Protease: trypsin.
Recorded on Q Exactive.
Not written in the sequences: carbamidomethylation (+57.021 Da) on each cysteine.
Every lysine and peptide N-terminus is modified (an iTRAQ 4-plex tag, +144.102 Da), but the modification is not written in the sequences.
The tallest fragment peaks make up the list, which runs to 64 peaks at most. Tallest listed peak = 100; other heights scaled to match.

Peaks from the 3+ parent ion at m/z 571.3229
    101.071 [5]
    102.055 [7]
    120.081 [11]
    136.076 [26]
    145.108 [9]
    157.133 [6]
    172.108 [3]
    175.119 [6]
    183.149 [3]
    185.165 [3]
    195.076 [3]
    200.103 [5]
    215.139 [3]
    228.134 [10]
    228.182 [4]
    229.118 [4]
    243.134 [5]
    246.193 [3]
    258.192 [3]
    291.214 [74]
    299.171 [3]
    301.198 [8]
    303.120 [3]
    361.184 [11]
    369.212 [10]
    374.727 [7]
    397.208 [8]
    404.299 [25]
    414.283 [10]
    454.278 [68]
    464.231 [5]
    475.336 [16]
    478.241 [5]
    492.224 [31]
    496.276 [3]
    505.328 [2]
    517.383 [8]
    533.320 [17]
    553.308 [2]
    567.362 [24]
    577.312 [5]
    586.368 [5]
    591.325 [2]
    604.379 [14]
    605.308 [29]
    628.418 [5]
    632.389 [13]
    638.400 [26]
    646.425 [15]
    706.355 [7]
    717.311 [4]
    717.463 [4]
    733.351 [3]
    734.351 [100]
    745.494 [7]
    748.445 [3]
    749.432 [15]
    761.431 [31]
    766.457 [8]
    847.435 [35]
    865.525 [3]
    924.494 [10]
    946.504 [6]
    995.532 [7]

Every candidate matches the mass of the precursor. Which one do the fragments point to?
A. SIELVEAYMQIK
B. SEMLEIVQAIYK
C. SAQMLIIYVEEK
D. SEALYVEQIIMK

B, peptide SEMLEIVQAIYK.

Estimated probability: 99%
Annotated peaks: y1 (291.214), y2 (454.278), y3 (567.362), y4 (638.400), y5 (766.457), y6 (865.525), b2 (361.184), b3 (492.224), b4 (605.308), b5 (734.351), b6 (847.435), b7 (946.504), y5-NH3 (749.432), a3 (464.231), a4 (577.312), a5 (706.355), int. QA-CO (172.108), int. QA (200.103), int. LE-CO (215.139), int. VQ (228.134), int. LE (243.134), int. VQA (299.171), Imm-Q (101.071), Imm-E (102.055), Imm-Y (136.076), whole tag (145.108)